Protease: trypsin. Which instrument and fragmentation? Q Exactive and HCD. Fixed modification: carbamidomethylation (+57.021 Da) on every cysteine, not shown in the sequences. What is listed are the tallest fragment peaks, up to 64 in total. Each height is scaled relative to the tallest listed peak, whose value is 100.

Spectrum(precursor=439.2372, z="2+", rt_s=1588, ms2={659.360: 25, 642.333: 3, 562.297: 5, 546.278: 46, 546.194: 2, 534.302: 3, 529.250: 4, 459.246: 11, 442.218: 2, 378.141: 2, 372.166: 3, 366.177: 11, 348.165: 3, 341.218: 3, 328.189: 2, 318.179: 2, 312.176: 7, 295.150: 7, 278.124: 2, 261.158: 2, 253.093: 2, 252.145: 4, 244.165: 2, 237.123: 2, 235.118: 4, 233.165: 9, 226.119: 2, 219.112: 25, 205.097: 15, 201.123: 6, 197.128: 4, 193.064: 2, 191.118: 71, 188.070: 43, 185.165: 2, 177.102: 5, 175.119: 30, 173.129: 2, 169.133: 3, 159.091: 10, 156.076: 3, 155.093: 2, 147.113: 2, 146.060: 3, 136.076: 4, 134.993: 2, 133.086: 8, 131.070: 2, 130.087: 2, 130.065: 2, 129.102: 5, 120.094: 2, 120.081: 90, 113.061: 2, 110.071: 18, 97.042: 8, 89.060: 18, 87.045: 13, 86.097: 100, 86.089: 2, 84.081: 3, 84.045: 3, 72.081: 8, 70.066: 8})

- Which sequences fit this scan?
  AFISFHR (near certain, 98%)

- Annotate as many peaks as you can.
  * 86.097 = imm. L/I
* 120.081 = imm. F
* 191.118 = a2
* 546.278 = y4
* 175.119 = y1
* 659.360 = y5
* 219.112 = b2
* 110.071 = imm. H
* 459.246 = y3
* 233.165 = internal FI-CO
* 312.176 = y2
* 295.150 = y2-NH3
* 201.123 = internal IS
* 529.250 = y4-NH3
* 372.166 = internal SFH
* 642.333 = y5-NH3
* 442.218 = y3-NH3
* 173.129 = internal IS-CO
* 261.158 = internal FI

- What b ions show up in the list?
  b2.

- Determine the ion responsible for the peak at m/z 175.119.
  It is y1 at m/z 175.119: the last residue (R), charge 1+.